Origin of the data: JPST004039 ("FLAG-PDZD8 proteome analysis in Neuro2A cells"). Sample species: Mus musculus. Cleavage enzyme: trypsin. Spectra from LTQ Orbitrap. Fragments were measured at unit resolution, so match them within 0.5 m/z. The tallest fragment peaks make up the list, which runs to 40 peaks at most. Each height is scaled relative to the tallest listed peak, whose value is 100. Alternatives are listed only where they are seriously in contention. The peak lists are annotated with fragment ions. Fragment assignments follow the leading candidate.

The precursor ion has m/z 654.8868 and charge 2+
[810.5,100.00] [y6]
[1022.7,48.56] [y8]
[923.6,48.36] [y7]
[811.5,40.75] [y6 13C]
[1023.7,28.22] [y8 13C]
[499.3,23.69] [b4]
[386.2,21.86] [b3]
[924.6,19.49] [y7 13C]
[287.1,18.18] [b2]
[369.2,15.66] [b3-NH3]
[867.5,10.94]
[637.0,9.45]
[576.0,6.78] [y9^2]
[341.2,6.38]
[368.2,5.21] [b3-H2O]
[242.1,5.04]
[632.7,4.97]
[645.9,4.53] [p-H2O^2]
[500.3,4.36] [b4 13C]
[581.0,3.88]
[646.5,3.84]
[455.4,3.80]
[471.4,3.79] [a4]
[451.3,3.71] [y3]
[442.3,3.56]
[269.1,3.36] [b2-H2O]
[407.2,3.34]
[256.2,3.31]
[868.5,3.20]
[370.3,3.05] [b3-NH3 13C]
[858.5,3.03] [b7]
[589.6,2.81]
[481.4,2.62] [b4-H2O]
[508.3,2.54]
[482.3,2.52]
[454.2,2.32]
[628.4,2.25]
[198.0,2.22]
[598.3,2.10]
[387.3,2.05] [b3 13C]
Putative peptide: (cam)-TKVIPYVRYL
Confidence in the match: 65%
Competing matches: TK(cam)VIPYVRYL (5%)
The doubt is over which residue is modified.
Measured neutral mass: 1307.759 Da